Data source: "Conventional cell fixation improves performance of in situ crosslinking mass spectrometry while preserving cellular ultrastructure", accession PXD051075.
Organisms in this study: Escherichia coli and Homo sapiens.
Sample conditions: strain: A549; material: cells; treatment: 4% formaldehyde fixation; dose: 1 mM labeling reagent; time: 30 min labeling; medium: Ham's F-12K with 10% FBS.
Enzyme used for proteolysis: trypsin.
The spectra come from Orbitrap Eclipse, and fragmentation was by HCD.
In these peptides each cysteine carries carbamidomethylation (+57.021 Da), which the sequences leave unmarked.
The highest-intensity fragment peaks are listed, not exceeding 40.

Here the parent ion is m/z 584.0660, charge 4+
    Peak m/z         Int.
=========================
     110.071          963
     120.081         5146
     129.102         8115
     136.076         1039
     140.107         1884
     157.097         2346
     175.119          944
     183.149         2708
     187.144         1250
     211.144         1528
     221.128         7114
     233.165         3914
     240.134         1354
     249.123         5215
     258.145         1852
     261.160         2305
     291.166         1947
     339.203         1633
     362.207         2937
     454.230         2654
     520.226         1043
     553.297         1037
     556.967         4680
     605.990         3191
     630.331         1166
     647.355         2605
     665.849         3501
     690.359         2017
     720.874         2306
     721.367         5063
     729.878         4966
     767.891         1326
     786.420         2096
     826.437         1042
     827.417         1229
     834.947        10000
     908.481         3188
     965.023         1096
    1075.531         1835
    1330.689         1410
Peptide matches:
  GVTFLFPIQAK[Propionyl]TFHHVYSGK (90%)
Molecular formula: C113H165N27O27
Calculated monoisotopic mass: 2332.2368 Da
Backbone bonds with an ion: 15 of 19
Organism: Homo sapiens
Ions assigned: 291.17 = y3, 454.23 = y4, 553.30 = y5, 690.36 = y6, 827.42 = y7, 1075.53 = y9, 630.33 = y10^2+, 1330.69 = y11, 665.85 = y11^2+, 729.88 = y12^2+, 786.42 = y13^2+, 834.95 = y14^2+, 556.97 = y14^3+, 908.48 = y15^2+, 605.99 = y15^3+, 965.02 = y16^2+, 157.10 = b2, 258.15 = b3, 720.87 = y12-H2O^2+, 721.37 = y12-NH3^2+, 826.44 = y14-NH3^2+, 240.13 = b3-H2O, 647.36 = b6-H2O, 129.10 = a2, 183.15 = internal PI-CO, 211.14 = internal PI, 221.13 = internal TF-CO, 233.17 = internal FL-CO, 249.12 = internal TF, 261.16 = internal FL, 339.20 = internal PIQ, 362.21 = internal TFL, 110.07 = imm. H, 120.08 = imm. F, 136.08 = imm. Y